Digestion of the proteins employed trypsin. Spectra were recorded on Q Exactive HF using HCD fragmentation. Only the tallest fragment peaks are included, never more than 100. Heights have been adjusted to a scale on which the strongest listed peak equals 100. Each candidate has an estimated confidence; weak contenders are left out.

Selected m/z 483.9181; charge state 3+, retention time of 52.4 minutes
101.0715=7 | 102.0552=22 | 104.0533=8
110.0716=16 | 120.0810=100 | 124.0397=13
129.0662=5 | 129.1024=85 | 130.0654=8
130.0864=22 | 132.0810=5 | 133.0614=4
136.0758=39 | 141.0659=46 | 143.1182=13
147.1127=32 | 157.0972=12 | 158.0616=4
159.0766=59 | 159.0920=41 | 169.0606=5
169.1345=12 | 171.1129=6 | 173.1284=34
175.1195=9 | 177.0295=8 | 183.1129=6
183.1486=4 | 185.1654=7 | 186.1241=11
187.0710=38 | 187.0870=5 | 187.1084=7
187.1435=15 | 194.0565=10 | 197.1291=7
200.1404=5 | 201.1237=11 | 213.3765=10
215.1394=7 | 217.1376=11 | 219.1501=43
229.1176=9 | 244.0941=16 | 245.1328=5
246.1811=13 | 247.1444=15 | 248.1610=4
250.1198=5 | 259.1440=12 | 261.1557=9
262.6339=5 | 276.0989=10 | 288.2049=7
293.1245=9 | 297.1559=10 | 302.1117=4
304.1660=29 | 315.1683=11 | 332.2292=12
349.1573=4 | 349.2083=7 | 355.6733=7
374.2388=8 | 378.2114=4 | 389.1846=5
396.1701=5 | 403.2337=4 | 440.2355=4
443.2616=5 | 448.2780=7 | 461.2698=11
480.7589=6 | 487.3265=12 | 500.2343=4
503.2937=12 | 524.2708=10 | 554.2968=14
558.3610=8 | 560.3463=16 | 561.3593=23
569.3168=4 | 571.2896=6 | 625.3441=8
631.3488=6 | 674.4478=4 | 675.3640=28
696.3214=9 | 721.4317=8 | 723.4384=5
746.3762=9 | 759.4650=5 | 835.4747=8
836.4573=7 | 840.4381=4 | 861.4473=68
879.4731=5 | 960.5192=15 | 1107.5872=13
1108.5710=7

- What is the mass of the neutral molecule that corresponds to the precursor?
  Mass (neutral) 1448.732 Da, computed as (m/z − 1.00728) × 3.

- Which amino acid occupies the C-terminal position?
  Lysine (K).

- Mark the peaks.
  y1 147.1127, y3 332.2292, y4 461.2698, y5 560.3463, y6 675.3640, y7 861.4473, y8 960.5192, y8(2+) 480.7589, y9 1107.5872, y9(2+) 554.2968, b2 187.0710, b3 244.0941, y1-H2O 129.1024, y1-NH3 130.0864, y4-H2O 443.2616, b2-H2O 169.0606, b6-H2O 571.2896, a2 159.0766, int. EGK-H2O 297.1559, int. GVF 304.1660, int. EGK 315.1683, int. GVFV 403.2337, imm E 102.0552, imm F 120.0810, imm W 159.0920

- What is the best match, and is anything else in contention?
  {"GEGVFVWDVEGKK": "99%"}

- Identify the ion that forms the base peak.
  You are looking at imm F at m/z 120.0810, which corresponds to the immonium ion of phenylalanine.